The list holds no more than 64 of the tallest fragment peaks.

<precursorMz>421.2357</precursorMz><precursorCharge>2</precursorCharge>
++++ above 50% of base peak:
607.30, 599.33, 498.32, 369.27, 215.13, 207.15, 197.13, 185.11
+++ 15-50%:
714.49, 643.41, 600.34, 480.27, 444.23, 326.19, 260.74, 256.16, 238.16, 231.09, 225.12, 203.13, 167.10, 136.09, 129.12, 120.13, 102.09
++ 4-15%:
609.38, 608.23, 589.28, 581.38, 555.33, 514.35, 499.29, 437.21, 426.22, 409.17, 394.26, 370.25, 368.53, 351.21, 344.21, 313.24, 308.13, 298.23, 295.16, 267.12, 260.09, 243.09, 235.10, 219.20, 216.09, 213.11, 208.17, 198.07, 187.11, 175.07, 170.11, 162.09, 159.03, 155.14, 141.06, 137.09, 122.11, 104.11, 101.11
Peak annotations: 185.11: y1 +R[+10.0083]; 256.16: y2 +A; 369.27: y3 +L; 498.32: y4 +E; 599.33: y5 +T; 243.09: b2 +EL; 344.21: b3 +T; 167.10: y1-H2O; 238.16: y2-H2O; 351.21: y3-H2O; 480.27: y4-H2O; 225.12: b2-H2O; 326.19: b3-H2O; 102.09: a1; 215.13: a2; 370.25: y3 M+1; 499.29: y4 M+1; 600.34: y5 M+1
Proposed peptide: ELTELAR[+10.0083]
Confidence: 99%
Close rivals: none
Modified residues: a heavy SILAC label on R7 | Elemental formula: C29[13C]6H62N6[15N]4O13 | Error: -1.4 ppm | Explained intensity: 47% | From protein: Fatty acid CoA ligase Acsl3 (ACSL3, O95573) | Location: 631-637 | Taxon: Homo sapiens | Residues whose order the peaks leave open: E1-L2

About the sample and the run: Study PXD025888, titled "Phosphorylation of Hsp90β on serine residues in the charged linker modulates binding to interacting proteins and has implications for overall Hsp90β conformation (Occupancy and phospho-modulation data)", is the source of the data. Sample origin: Homo sapiens. The data come from Orbitrap Fusion. Expect fragment mass errors of up to 0.5 m/z.